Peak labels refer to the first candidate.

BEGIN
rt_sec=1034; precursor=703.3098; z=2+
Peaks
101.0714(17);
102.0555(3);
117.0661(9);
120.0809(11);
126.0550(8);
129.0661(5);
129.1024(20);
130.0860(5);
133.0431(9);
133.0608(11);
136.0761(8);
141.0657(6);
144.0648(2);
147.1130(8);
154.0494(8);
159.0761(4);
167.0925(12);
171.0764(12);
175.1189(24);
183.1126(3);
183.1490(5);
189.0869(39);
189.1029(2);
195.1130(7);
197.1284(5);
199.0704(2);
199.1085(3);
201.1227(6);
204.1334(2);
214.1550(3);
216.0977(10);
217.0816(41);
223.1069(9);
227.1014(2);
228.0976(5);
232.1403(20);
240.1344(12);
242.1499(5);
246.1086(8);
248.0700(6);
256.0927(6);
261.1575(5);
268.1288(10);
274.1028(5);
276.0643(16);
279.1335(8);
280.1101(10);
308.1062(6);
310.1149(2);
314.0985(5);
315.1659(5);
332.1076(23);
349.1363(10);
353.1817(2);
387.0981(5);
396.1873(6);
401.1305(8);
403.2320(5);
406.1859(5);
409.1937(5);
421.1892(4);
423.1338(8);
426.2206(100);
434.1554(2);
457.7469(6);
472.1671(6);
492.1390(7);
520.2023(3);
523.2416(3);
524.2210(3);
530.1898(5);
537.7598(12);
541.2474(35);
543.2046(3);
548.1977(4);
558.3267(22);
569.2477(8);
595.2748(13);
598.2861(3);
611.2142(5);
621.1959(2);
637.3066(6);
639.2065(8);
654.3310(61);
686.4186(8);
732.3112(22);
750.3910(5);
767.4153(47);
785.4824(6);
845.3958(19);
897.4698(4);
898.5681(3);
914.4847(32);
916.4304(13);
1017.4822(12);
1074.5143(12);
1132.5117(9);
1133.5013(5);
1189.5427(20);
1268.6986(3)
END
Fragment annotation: 175.1189 -> y1 | 232.1403 -> y2 | 426.2206 -> y3 | 541.2474 -> y4 | 654.3310 -> y5 | 767.4153 -> y6 | 914.4847 -> y7 | 457.7469 -> y7^2 | 1074.5143 -> y8 | 537.7598 -> y8^2 | 1189.5427 -> y9 | 595.2748 -> y9^2 | 217.0816 -> b2 | 332.1076 -> b3 | 492.1390 -> b4 | 639.2065 -> b5 | 409.1937 -> y3-NH3 | 523.2416 -> y4-H2O | 524.2210 -> y4-NH3 | 637.3066 -> y5-NH3 | 750.3910 -> y6-NH3 | 199.0704 -> b2-H2O | 314.0985 -> b3-H2O | 621.1959 -> b5-H2O | 189.0869 -> a2 | 611.2142 -> a5 | 248.0700 -> int. DC[Carbamidomethyl]-CO | 261.1575 -> int. FI | 276.0643 -> int. DC[Carbamidomethyl] | 280.1101 -> int. C[Carbamidomethyl]F-CO | 308.1062 -> int. C[Carbamidomethyl]F | 310.1149 -> int. DH[Carbamidomethyl] | 421.1892 -> int. C[Carbamidomethyl]FI | 423.1338 -> int. DC[Carbamidomethyl]F | 102.0555 -> imm(E) | 120.0809 -> imm(F) | 133.0431 -> imm(C(cam))
First choice: SEDC[Carbamidomethyl]FILDH[Carbamidomethyl]GR, 0.90
Explained intensity: 58%
Bond coverage: 9 of 10
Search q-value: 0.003
Neutral mass: 1404.605 Da
Order taken from the database: S1-E2

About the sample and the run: Recorded for this sample: organism: Mus musculus infected with Toxoplasma gondii; material: serum; treatment: infection with T. gondii RH tachyzoites; time: 60 h post-infection; extract: immunoprecipitation with anti-ESA mouse serum, SDS-PAGE. Enzyme used for proteolysis: trypsin. Instrument of acquisition: Q Exactive HF.